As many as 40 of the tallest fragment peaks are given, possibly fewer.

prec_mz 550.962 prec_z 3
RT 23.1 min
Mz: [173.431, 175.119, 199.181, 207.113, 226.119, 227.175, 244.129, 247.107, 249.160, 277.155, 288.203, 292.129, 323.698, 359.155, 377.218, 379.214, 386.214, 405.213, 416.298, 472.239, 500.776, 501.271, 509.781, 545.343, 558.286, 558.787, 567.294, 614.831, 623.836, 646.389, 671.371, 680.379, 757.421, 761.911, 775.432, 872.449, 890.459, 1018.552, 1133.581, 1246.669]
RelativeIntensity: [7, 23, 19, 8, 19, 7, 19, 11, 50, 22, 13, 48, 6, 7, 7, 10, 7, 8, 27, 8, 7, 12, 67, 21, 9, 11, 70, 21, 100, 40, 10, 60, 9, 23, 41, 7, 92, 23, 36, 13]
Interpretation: GAYLLDKDETEKIR, 99%
Modified residues: none
Bonds covered: 12 of 13
Protein match: Aldehyde-alcohol dehydrogenase (adhE1, Q184F6)
Protein positions: 273-286
Assignments:
623.84  y_10(2+)
890.46  y_7
567.29  y_9(2+)
509.78  y_8(2+)
680.38  y_11(2+)
249.16  int. YL-28
292.13  b_3
775.43  y_6
646.39  y_5
1133.58  y_9
416.30  y_3
1018.55  y_8
175.12  y_1
761.91  y_12(2+)
277.16  int. YL
545.34  y_4
614.83  y_10-18(2+)
244.13  int. DK
199.18  int. LL-28
1246.67  y_10
288.20  y_2
501.27  y_8-17(2+)
558.79  y_9-17(2+)
671.37  y_11-18(2+)
379.21  y_6-18(2+)
757.42  y_6-18
558.29  y_9-18(2+)
472.24  int. LDKD
405.21  b_4
500.78  y_8-18(2+)
377.22  a_4
227.18  int. LL
359.16  int. DKD
872.45  y_7-18
323.70  y_5(2+)

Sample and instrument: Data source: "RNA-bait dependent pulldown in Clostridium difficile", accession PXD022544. The sample is from Clostridioides difficile 630. Sample conditions: strain: 630; material: cell lysate; extract: RNA-bait pull-down eluate (streptavidin beads). Cleaved with trypsin. Peptides were fragmented with HCD and the spectra were recorded on Orbitrap Fusion.